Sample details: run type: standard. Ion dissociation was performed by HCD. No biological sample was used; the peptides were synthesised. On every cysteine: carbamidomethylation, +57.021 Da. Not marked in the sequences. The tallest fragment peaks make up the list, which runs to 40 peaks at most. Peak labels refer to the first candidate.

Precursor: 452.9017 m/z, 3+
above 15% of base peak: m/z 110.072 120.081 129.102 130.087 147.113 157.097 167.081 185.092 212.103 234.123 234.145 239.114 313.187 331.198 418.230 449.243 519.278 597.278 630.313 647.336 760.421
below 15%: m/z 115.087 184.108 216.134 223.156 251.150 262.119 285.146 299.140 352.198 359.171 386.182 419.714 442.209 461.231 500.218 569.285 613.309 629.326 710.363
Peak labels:
110.072	immonium H
120.081	immonium F
129.102	y1-H2O
130.087	y1-NH3
147.113	y1
157.097	y3-H2O++
167.081	internal SP-H2O
184.108	a2
185.092	internal SP
212.103	b2
216.134	y2-H2O
223.156	internal HI-CO
234.123	internal NF-CO
234.145	y2
239.114	internal TH
251.150	internal HI
262.119	internal NF
299.140	b5++
313.187	y3-H2O
331.198	y3
352.198	internal THI
359.171	b3
386.182	internal FTH
418.230	y4
419.714	b7++
442.209	b4-H2O
449.243	y8++
461.231	b8-H2O++
519.278	y5
569.285	a5
597.278	b5
629.326	y6-H2O
647.336	y6
710.363	b6
760.421	y7
Top candidate: PNFTHIQTSPSK (near certain)
Mods: none | Molecular formula: C60H93N17O19 | Theoretical neutral mass: 1355.6834 Da | Share of listed intensity explained: 91% | Bonds covered: 10 of 11 | Neutral mass: 1355.683 Da